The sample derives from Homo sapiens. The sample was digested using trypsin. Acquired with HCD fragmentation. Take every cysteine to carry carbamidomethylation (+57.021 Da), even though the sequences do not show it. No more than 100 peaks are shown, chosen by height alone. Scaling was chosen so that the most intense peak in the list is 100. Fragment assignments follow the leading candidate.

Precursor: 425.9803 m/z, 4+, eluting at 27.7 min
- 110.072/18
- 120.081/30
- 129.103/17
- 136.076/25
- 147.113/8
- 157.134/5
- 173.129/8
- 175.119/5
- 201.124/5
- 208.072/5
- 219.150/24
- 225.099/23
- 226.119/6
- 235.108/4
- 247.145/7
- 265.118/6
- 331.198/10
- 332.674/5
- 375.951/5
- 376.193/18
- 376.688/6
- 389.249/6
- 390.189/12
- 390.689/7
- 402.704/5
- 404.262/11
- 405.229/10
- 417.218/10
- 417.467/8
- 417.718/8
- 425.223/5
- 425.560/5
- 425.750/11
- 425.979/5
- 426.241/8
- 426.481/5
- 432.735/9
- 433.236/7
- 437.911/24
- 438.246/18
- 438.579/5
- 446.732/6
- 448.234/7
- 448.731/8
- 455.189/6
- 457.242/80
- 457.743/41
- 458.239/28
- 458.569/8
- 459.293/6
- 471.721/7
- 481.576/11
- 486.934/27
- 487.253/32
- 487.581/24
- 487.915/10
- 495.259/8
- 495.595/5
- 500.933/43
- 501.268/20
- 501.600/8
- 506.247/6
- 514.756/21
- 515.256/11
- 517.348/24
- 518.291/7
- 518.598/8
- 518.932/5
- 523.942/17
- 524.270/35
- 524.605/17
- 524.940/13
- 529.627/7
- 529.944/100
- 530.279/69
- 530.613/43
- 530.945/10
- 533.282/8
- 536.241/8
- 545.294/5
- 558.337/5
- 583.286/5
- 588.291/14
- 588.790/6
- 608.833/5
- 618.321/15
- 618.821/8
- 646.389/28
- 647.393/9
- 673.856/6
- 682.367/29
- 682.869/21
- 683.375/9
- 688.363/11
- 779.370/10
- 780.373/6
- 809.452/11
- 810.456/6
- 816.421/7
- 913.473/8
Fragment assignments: 110.072 -> H immonium, 120.081 -> F immonium, 129.103 -> y1-H2O+, 136.076 -> Y immonium, 147.113 -> y1+, 173.129 -> a2+, 201.124 -> b2+, 375.951 -> y11++++, 404.262 -> y3+, 405.229 -> y6++, 425.979 -> p++++, 446.732 -> b7++, 500.933 -> y11+++, 501.268 -> y11+++ 13C, 501.600 -> y11+++ 13C2, 517.348 -> y4+, 529.944 -> y12+++, 530.279 -> y12+++ 13C, 530.613 -> y12+++ 13C2, 530.945 -> y12+++ 13C3, 608.833 -> y9++, 646.389 -> y5+, 647.393 -> y5+ 13C, 673.856 -> y10-NH3++, 682.367 -> y10++, 682.869 -> y10++ 13C, 683.375 -> y10++ 13C2, 809.452 -> y6+, 810.456 -> y6+ 13C
Leading candidate: ISHFRNHYELTRK
P(correct): 99%
Runners-up: none in contention
Modified residues: none
Elemental formula: C76H117N25O20
Cleavages seen: 9 of 12
Protein: Probable tubulin polyglutamylase TTLL9 (TTLL9, Q3SXZ7)
Protein positions: 98-110
Taxon: Homo sapiens
Order taken from the database: R5-H7, T11-R12